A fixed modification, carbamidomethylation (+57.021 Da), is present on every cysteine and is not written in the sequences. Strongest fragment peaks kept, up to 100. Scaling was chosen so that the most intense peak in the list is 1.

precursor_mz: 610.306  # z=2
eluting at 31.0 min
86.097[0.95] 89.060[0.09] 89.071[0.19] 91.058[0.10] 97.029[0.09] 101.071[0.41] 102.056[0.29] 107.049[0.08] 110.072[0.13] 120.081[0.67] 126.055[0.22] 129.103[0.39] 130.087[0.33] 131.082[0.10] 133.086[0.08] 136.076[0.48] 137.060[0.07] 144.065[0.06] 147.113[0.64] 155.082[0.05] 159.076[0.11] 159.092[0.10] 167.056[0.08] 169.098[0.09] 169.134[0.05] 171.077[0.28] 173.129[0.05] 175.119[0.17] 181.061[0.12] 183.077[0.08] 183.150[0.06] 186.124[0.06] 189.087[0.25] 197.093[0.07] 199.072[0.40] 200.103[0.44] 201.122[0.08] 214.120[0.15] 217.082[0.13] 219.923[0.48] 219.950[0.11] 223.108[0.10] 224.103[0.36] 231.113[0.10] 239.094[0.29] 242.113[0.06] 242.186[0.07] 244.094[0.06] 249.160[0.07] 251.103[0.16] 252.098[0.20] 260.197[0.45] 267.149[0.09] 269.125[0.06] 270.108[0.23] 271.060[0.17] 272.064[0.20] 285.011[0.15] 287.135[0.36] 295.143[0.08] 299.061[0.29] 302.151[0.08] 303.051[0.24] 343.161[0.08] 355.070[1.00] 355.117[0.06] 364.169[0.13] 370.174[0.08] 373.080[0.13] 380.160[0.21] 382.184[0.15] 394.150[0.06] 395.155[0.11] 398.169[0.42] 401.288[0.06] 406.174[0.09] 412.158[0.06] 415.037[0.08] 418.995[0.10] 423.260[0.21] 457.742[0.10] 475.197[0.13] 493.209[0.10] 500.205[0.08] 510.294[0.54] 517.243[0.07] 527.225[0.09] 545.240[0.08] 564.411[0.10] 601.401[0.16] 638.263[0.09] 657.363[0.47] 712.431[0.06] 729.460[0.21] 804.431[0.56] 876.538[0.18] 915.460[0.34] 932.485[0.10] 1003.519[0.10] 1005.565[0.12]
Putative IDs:
#1 ESAQFFSYLK, almost certain
Mods: none
Chemical formula: C58H82N12O17
Theoretical neutral mass: 1218.5921 Da
Bond coverage: 8 of 9
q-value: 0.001
Organism: Plasmodium falciparum
Neutral mass: 1218.597 Da
Order not fixed by the main ion series: E1-S2
Ions assigned:
mz,ion
86.097,imm(L/I)
101.071,imm(Q)
102.056,a(1)
120.081,imm(F)
129.103,y(1)-H2O
130.087,y(1)-NH3
131.082,internal-SA-CO
136.076,imm(Y)
147.113,y(1)
159.076,internal-SA
189.087,a(2)
199.072,b(2)-H2O
200.103,internal-AQ
217.082,b(2)
223.108,internal-SY-CO
242.186,y(2)-H2O
251.103,internal-SY
260.197,y(2)
267.149,internal-FF-CO
269.125,internal-SAQ-H2O
270.108,b(3)-H2O
287.135,internal-SAQ
295.143,internal-FF
398.169,b(4)-H2O
423.260,y(3)
457.742,y(7)-H2O^2+
510.294,y(4)
545.240,b(5)-H2O
657.363,y(5)
804.431,y(6)
915.460,y(7)-NH3
932.485,y(7)
1003.519,y(8)

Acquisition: The analysed material came from Plasmodium falciparum 3D7. Sample details: treatment: Myc-Trap immunoprecipitation; extract: anti-Myc immunoprecipitate eluate. Enzyme used for proteolysis: trypsin. Acquired on Q Exactive HF with HCD.